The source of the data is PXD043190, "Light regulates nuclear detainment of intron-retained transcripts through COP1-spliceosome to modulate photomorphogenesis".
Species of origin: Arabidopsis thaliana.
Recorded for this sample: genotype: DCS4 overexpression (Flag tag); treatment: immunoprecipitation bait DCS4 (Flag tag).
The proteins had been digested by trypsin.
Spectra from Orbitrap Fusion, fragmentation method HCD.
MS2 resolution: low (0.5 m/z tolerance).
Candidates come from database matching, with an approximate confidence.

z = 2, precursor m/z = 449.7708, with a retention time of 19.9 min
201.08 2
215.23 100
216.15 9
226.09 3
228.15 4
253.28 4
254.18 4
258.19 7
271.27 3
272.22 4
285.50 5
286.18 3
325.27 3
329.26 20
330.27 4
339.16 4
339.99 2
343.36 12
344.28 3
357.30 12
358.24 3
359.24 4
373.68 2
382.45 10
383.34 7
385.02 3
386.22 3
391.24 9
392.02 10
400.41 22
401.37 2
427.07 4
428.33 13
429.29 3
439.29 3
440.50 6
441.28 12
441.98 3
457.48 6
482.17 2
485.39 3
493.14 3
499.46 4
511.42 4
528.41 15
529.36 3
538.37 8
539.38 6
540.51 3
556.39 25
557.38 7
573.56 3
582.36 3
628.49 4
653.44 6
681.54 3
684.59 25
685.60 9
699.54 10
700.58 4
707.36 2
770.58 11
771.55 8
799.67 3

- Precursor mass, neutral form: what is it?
  The value is 897.527 Da, the product of (m/z − 1.00728) and 2.

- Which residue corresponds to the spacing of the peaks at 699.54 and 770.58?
  The two peaks differ by 71.04; this matches alanine (A), residue mass 71.04.

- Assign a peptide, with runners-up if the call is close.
  * KAAEGVKPV (high)

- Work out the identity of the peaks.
  - 215.23: y(2)
- 556.39: b(6)
- 684.59: b(7)
- 400.41: b(4)
- 528.41: a(6)
- 343.36: y(3)
- 770.58: y(8)
- 699.54: y(7)
- 382.45: b(4)-H2O or b(8)-H2O(2+)
- 685.60: b(7) 13C
- 538.37: b(6)-H2O
- 557.38: b(6) 13C
- 457.48: b(5)
- 254.18: b(3)-NH3
- 253.28: b(3)-H2O
- 499.46: y(5)
- 628.49: y(6)
- 700.58: y(7) 13C
- 439.29: b(5)-H2O
- 681.54: y(7)-H2O
- 271.27: b(3)
- 401.37: b(4) 13C